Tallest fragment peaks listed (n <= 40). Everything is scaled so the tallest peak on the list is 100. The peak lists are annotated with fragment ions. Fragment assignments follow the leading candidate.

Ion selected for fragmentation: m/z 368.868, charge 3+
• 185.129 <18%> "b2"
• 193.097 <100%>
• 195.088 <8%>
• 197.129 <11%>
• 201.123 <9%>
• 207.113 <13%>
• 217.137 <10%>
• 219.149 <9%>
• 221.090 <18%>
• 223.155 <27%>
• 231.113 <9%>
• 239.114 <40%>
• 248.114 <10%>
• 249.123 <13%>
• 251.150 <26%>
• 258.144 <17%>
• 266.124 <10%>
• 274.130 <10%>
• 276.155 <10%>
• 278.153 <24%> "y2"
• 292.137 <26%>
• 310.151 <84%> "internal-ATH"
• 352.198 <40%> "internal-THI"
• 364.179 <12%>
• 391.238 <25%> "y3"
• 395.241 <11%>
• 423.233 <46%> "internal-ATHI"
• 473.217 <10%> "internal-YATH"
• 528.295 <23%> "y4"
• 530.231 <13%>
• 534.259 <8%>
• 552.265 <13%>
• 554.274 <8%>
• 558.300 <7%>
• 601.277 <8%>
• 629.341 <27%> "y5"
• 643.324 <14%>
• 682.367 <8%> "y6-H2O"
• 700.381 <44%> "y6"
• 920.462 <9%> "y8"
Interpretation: IAGYATHIMK
Posterior probability: 99%
Elemental formula: C50H81N13O13S; Matched intensity: 43%; From protein: Putative 40S ribosomal protein S17 (LMXM_28_2555, E9B078); Precursor neutral mass: 1103.582 Da; Stretches of unproven order: I1-A2, G3-Y4, M9-K10

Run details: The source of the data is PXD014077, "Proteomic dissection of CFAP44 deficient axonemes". Sample species: Leishmania mexicana MHOM/GT/2001/U1103. The proteins were cleaved with trypsin. Recorded with HCD fragmentation (instrument: Q Exactive).